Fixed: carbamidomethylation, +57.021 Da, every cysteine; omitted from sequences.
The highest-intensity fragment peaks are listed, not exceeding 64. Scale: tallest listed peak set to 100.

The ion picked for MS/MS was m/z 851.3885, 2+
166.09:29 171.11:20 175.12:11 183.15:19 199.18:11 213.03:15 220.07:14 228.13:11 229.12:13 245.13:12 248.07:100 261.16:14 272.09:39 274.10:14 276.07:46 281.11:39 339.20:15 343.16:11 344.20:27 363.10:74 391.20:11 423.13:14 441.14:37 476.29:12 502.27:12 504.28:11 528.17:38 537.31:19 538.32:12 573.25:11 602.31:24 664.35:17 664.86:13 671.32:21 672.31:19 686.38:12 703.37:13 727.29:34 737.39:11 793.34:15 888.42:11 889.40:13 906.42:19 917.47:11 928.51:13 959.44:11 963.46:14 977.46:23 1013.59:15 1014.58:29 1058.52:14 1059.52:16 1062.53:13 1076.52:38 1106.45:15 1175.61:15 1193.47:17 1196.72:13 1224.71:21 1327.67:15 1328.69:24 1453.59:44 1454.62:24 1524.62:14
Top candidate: GILGYTEDQVVSCNF (80%); else other (20%)
Peak labels: y1 = 166.09, b2 = 171.11, a5 = 476.29, b5 = 504.28, b9-H2O = 959.44, b9 = 977.46, b10-H2O = 1058.52, b10-H2O iso1 = 1059.52, b10 = 1076.52, b11 = 1175.61

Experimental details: The sample material stems from Cricetulus griseus. Sample details: strain: CHO-K1 (monoclonal antibody producing); material: cells; medium: SFM-II; treatment: 37 °C (no shift). Cleavage enzyme: trypsin. Spectra were recorded on Orbitrap Eclipse using HCD fragmentation.